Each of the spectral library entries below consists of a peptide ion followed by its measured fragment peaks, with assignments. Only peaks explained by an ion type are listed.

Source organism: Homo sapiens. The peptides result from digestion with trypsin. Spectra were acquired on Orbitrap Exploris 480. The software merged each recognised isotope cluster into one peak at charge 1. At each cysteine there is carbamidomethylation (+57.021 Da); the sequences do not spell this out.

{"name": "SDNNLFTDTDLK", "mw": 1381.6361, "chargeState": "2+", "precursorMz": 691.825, "x": [175.071, 200.139, 201.098, 202.083, 203.066, 217.082, 228.134, 229.093, 230.077, 260.197, 299.098, 317.109, 332.108, 342.177, 375.225, 403.158, 414.125, 431.152, 433.157, 476.272, 516.243, 527.210, 544.237, 591.298, 821.405, 839.414, 952.500, 953.502, 1066.545], "y": [13, 5, 4, 4, 20, 9, 5, 22, 7, 35, 5, 11, 4, 8, 10, 4, 27, 24, 11, 23, 8, 14, 20, 19, 9, 100, 24, 26, 9], "ann": ["a2", "int(NL-CO)", "int(NN-CO)", "int(DN-CO)", "b2", "int(TD)", "int(NL)", "int(NN)", "int(DN)", "y2", "b3-H2O", "b3", "int(DTD)", "int(NNL)", "y3", "a4", "b4-NH3", "b4", "int(TDTD)", "y4", "a5", "b5-NH3", "b5", "y5", "y7-H2O", "y7", "y8", "y8 isotope", "y9"]}
Chance of being right: 99%

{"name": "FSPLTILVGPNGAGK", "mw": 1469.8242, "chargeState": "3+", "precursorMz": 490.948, "x": [204.134, 207.113, 235.108, 269.124, 272.148, 294.181, 300.658, 312.191, 315.167, 332.193, 350.194, 397.183, 425.276, 446.234, 528.282, 538.359, 543.288, 546.293, 583.282, 600.310, 641.367, 659.377, 699.378, 754.454, 812.461], "y": [8, 23, 12, 5, 17, 43, 9, 21, 14, 19, 5, 7, 9, 11, 21, 9, 45, 11, 7, 100, 25, 15, 49, 9, 8], "ann": ["y2", "a2", "b2", "int(GPN)", "y6++", "int(PLT-H2O)", "y7++", "int(PLT)", "y4-NH3", "y4", "y8++", "int(PNGAG)", "int(PLTI)", "y5", "b5-H2O", "int(PLTIL)", "y6", "b5", "y7-NH3", "y7", "b6-H2O", "b6", "y8", "b7-H2O", "y9"]}
Chance of being right: 99%